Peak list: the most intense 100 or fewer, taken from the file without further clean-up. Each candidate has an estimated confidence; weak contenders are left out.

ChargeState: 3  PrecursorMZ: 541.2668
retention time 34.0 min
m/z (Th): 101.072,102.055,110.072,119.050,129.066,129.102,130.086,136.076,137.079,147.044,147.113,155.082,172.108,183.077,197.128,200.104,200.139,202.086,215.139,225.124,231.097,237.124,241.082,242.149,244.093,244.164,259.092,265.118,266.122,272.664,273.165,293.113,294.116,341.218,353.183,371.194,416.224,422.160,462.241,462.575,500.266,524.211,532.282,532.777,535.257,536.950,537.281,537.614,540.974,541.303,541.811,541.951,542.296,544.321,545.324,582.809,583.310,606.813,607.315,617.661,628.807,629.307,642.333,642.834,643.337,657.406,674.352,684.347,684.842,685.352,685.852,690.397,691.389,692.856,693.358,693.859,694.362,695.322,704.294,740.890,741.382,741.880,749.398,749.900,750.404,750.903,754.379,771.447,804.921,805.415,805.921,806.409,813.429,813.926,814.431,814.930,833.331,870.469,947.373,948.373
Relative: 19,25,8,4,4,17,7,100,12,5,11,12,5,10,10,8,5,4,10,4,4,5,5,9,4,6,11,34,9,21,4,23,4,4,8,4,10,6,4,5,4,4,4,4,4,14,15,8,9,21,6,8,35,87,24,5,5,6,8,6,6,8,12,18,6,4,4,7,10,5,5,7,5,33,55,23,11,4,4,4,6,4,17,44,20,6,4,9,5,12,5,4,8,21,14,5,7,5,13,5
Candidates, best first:
* QAEETYENIPGRSK, 99%
PTMs: none
Calculated mass: 1620.7744 Da
Cleavages seen: 7 of 13
Source protein: Importin-5 (Ipo5, Q8BKC5)
Observed mass: 1620.779 Da
Marked peaks:
mz,ion
147.113,y1+
544.321,y5+
272.664,y5++
657.406,y6+
771.447,y7+
532.282,y9++
582.809,y10++
200.104,b2+
129.102,y1-H2O+
130.086,y1-NH3+
183.077,b2-NH3+
704.294,b6-H2O+
833.331,b7-H2O+
947.373,b8-H2O+
101.072,a1+
172.108,a2+
535.257,parent-H2O+++
102.055,imm E
136.076,imm Y
137.079,imm Y isotope
273.165,y5++ isotope
545.324,y5+ isotope
583.310,y10++ isotope
948.373,b8-H2O+ isotope

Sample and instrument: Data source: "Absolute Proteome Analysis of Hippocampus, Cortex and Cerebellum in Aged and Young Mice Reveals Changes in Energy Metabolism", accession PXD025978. The sample analysed here came from Mus musculus. Proteolytic enzyme: trypsin. Mass spectrometer: Q Exactive HF. Fragmentation method: HCD.